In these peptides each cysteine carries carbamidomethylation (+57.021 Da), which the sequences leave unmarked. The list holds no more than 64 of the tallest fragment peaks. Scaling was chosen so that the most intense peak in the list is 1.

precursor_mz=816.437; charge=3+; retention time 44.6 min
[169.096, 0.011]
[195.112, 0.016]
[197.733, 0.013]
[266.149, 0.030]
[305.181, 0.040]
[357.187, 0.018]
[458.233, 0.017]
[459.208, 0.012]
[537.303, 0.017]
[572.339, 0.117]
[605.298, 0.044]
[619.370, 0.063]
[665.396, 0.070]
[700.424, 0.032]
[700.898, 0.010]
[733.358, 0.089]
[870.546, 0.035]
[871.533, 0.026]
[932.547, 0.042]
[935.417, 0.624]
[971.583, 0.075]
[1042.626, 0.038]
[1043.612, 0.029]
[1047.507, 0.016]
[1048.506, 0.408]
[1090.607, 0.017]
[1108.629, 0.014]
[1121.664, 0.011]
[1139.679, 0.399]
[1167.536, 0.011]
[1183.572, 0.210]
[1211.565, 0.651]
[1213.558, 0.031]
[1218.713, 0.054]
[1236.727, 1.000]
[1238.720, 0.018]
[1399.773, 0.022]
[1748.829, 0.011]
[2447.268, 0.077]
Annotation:
305.181,y_3
572.339,y_6
700.424,y_7
870.546,y_9
971.583,y_10
1042.626,y_11
1139.679,y_12
1236.727,y_13
1399.773,y_14
357.187,b_3
458.233,b_4
605.298,b_5
733.358,b_6
935.417,b_8
1048.506,b_9
1211.565,b_10
1121.664,y_12-H2O
1218.713,y_13-H2O
459.208,b_8-H2O^2
1183.572,a_10
169.096,int PA
195.112,int PP
266.149,int PPA
537.303,int PPATGL
Leading candidate: RAETFQSDIYPPATGLKPAVSAK - almost certain
PTMs: none; Chemical formula: C110H175N29O34; Intensity explained: 90%; Cleavages seen: 14 of 22; Protein's organism: Sordaria macrospora; Measured neutral mass: 2446.289 Da; Stretches of unproven order: R1-E3, S7-D8, G15-L16, P18-V20, S21-K23

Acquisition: Sample: Sordaria macrospora. The protein sample was treated with trypsin for digestion.